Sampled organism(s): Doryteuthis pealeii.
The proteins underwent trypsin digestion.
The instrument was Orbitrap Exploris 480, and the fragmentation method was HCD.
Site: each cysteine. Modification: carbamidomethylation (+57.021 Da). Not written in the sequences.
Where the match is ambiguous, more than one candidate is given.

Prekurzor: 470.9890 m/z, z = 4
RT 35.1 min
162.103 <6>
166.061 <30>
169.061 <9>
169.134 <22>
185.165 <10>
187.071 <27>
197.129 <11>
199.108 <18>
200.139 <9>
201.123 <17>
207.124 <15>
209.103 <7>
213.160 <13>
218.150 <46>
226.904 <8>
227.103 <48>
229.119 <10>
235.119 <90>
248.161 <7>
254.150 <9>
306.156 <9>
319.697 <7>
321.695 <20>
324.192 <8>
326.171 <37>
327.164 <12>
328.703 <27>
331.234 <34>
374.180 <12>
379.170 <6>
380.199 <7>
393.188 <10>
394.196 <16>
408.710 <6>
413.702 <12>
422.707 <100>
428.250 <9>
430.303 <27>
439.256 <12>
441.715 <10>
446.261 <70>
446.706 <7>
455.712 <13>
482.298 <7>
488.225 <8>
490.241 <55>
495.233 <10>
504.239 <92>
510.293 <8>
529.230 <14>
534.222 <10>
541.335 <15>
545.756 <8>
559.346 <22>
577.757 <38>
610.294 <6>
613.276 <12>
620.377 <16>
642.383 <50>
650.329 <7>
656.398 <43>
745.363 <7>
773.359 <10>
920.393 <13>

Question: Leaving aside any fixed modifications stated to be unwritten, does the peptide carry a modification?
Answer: Yes, this peptide carries oxidation on M11.

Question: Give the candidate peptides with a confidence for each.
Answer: PHASVGTHGYM(ox)APEVLAK
Est. probability: 99%

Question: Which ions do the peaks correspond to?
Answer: 218.150 y2; 331.234 y3; 430.303 y4; 559.346 y5; 656.398 y6; 328.703 y6++; 235.119 b2; 306.156 b3; 393.188 b4; 650.329 b7; 394.196 b8++; 422.707 b9++; 504.239 b10++; 577.757 b11++; 613.276 b12++; 200.139 y2-H2O; 201.123 y2-NH3; 541.335 y5-H2O; 319.697 y6-H2O++; 413.702 b9-H2O++; 495.233 b10-H2O++; 207.124 a2; 185.165 VL-CO internal; 199.108 PE-CO internal; 209.103 HA internal; 213.160 VL internal; 227.103 PE internal; 229.119 EV internal; 326.171 PEV internal; 439.256 PEVL internal; 510.293 PEVLA internal